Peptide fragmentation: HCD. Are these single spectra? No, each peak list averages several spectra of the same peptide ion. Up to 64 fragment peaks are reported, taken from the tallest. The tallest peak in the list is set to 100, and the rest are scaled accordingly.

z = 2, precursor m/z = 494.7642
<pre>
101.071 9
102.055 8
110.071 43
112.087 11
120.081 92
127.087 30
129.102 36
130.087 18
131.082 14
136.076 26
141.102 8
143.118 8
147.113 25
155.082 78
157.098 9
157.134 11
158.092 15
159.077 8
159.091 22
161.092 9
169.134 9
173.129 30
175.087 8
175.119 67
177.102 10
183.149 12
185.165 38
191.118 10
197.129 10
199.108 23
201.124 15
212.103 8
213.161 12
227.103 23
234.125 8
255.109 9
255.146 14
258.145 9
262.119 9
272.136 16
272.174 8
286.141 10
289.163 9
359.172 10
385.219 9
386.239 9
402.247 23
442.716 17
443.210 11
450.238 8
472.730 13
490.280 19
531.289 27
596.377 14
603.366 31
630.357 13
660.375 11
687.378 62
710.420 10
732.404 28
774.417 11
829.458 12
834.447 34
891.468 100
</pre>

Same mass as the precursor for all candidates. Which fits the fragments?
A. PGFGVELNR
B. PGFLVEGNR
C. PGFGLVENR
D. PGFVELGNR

A

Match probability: 99%
Matched peaks:
| m/z | ion |
|---|---|
| 891.468 | y8 |
| 120.081 | F immonium |
| 155.082 | b2 |
| 175.119 | y1 |
| 687.378 | y6 |
| 129.102 | internal GV-CO |
| 834.447 | y7 |
| 127.087 | a2 |
| 531.289 | y4 |
| 402.247 | y3 |
| 272.136 | y2-NH3 |
| 158.092 | y1-NH3 |
| 630.357 | y5 |
| 112.087 | R-NH3 immonium |
| 359.172 | b4 |
| 286.141 | internal GVE |
| 262.119 | internal GFG |
| 289.163 | y2 |
| 385.219 | y3-NH3 |
| 157.098 | internal GV |
| 102.055 | E immonium |